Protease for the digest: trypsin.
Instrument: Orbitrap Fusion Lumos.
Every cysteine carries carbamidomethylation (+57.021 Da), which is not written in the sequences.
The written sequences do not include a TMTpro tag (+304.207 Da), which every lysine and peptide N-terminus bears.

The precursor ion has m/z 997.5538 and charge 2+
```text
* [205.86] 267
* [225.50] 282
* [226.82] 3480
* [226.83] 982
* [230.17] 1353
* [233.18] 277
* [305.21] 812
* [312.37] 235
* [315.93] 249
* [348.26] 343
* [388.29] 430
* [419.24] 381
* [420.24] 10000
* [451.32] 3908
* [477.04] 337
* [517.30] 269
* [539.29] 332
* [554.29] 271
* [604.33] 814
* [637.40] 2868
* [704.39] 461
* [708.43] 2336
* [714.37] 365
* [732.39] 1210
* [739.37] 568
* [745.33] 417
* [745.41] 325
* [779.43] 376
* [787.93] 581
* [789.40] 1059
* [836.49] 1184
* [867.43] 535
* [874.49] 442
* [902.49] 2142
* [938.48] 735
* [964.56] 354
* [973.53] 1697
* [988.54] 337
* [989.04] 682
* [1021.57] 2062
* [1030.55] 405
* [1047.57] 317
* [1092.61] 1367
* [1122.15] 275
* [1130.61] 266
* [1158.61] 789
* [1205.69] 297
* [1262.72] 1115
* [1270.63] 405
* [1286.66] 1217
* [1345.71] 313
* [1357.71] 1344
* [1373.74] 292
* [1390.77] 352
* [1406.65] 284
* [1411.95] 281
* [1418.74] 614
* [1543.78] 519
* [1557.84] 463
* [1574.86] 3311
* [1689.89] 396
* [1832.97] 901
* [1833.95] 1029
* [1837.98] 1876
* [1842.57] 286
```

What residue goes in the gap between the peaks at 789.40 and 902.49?
The match is leucine or isoleucine (L/I): gap 113.09, residue mass 113.08.

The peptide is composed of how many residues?
Residues: 13.

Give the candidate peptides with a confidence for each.
DPSQGLAGQQAWK
Posterior probability: 0.99

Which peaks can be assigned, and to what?
y1 451.32
y2 637.40
y3 708.43
y4 836.49
y5 964.56
y6 1021.57
y7 1092.61
y8 1205.69
y9 1262.72
y10 1390.77
y12 1574.86
y12++ 787.93
b1 420.24
b2 517.30
b3 604.33
b4 732.39
b5 789.40
b6 902.49
b7 973.53
b8 1030.55
b9 1158.61
b10 1286.66
b11 1357.71
b12 1543.78
y10-NH3 1373.74
y12-NH3 1557.84
y12-NH3++ 779.43
b4-H2O 714.37
a4 704.39
a6 874.49
a9 1130.61
precursor-H2O++ 988.54
precursor-NH3++ 989.04
int. PSQGLA 554.29
cleaved tag 305.21

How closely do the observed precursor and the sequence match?
Against the calculated m/z of 997.5512, the error is +2.6 ppm.